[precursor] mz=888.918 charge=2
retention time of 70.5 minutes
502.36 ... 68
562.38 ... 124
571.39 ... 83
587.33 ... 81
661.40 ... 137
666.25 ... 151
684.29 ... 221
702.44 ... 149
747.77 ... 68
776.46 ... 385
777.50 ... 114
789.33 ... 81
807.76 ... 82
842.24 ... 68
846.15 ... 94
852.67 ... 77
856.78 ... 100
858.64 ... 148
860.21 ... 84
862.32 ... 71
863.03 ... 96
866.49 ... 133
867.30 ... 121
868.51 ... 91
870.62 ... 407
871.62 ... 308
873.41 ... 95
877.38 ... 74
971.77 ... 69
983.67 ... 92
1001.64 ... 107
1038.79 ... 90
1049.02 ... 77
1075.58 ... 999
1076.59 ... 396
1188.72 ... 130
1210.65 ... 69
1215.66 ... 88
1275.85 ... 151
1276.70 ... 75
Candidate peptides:
  DIDGTSIWIDVDENGK	90%
Modifications: none
Chemical formula: C76H117N19O30
Monoisotopic mass: 1775.8214 Da
Intensity explained: 51%
Cleavages seen: 6 of 15
Order taken from the database: D1-T5, W8-I9, D12-K16
Labelled peaks: 1075.58 = y9 | 1076.59 = y9 iso1 | 776.46 = y7 | 1275.85 = y11 | 702.44 = b7 | 661.40 = y6 | 1188.72 = y10 | 562.38 = y5 | 777.50 = y7 iso1 | 1001.64 = b9 | 983.67 = b9-H2O | 1215.66 = b11 | 571.39 = b6-H2O | 1276.70 = y11 iso1 | 502.36 = b5

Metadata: The sample was taken from Clostridioides difficile 050-P50-2011. Experimental condition: material: cells (cytoplasmic proteome); genotype: wild type; treatment: low iron; dose: 0.2 µM iron; time: exponential growth phase; medium: Clostridium difficile minimal medium (CDMM). Enzymatic digestion was performed using trypsin. Fragment spectra were generated by CID and measured on LTQ Orbitrap Elite. MS2 resolution: low (0.5 m/z tolerance).